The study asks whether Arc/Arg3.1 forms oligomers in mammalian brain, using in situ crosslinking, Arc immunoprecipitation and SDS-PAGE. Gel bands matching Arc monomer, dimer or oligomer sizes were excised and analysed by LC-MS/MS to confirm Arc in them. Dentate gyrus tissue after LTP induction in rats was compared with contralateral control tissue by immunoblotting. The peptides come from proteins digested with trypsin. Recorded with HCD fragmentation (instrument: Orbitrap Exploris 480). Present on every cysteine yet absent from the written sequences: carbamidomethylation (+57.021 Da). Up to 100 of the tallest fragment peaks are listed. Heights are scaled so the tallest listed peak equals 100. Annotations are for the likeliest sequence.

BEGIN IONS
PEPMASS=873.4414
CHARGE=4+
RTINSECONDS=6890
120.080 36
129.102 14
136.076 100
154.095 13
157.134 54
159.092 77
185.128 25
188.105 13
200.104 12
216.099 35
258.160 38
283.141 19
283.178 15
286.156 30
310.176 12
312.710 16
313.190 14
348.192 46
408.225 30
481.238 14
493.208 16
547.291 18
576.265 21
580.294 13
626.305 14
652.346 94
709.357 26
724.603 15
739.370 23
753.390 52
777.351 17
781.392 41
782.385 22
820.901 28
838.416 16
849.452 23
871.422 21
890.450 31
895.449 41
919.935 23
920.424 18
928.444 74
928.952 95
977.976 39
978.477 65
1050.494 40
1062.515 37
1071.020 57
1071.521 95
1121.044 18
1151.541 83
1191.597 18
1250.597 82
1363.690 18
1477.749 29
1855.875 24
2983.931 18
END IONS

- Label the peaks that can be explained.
  408.225 [y4]; 652.346 [y6 +PF]; 753.390 [y7 +T]; 890.450 [y8 +H]; 1050.494 [y9 +C]; 1151.541 [y10 +T]; 576.265 [y10(2+)]; 1250.597 [y11 +V]; 1363.690 [y12 +I]; 1477.749 [y13 +N]; 739.370 [y13(2+)]; 820.901 [y14(2+) +Y]; 871.422 [y15(2+) +T]; 1855.875 [y16 +N]; 928.444 [y16(2+)]; 977.976 [y17(2+) +V]; 1071.020 [y18(2+) +W]; 185.128 [b2 +AL]; 348.192 [b3 +Y]; 781.392 [b7]; 129.102 [y1-18]; 919.935 [y16-17(2+)]; 1062.515 [y18-17(2+)]; 157.134 [a2]; 188.105 [SQ-28 internal]; 200.104 [QA internal]; 216.099 [SQ internal]; 258.160 [VW-28 internal]; 286.156 [VW internal]; 313.190 [QAL internal]; 493.208 [NTYN internal]; 120.080 [imm F]; 136.076 [imm Y]; 159.092 [imm W]; 928.952 [y16(2+)+i]; 978.477 [y17(2+)+i]; 1071.521 [y18(2+)+i]

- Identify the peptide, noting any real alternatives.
  - ALYFSQALQAGTVWVNTYNIVTCHTPFGGFK (confident)

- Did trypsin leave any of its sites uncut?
  None.

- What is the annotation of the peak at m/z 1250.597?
  The m/z 1250.597 peak is y11, meaning the last 11 residues (VTCHTPFGGFK), charge 1+.

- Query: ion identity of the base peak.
  The m/z 136.076 peak is imm Y, meaning the immonium ion of tyrosine.